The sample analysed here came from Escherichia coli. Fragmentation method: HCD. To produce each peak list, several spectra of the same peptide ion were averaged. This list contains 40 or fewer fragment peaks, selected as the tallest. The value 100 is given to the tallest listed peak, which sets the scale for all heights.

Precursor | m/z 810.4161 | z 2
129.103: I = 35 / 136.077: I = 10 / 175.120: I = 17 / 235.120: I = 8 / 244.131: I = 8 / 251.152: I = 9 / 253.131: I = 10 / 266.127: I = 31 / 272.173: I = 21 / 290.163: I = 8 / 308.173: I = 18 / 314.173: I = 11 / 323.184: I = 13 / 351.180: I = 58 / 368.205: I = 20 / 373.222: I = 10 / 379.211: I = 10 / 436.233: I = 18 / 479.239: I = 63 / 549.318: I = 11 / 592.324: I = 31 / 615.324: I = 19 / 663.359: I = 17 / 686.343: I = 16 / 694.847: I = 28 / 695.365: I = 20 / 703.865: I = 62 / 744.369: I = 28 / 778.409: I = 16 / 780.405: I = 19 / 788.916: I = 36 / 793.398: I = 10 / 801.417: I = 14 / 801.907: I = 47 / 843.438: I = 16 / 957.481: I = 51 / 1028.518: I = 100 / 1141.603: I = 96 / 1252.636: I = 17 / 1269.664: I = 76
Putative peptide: [+43.0058]-GIHQLANVENQTPR, very high
Molecular formula: C67H110N24O23
Theoretical neutral mass: 1618.8176 Da
Backbone bonds with an ion: 11 of 13
Annotation: 1028.52 y9 | 1141.60 y10 | 1269.66 y11 | 479.24 b4 | 703.87 y12++ | 351.18 b3 | 957.48 y8 | 801.91 prec-NH3++ | 592.32 b5 | 266.13 internal HQ | 744.37 y6 | 272.17 y2 | 615.32 y5 | 1252.64 y11-NH3 | 663.36 b6 | 175.12 y1 | 843.44 y7 | 801.42 prec-H2O++ | 323.18 a3 | 373.22 y3 | 379.21 internal IHQ | 251.15 internal IH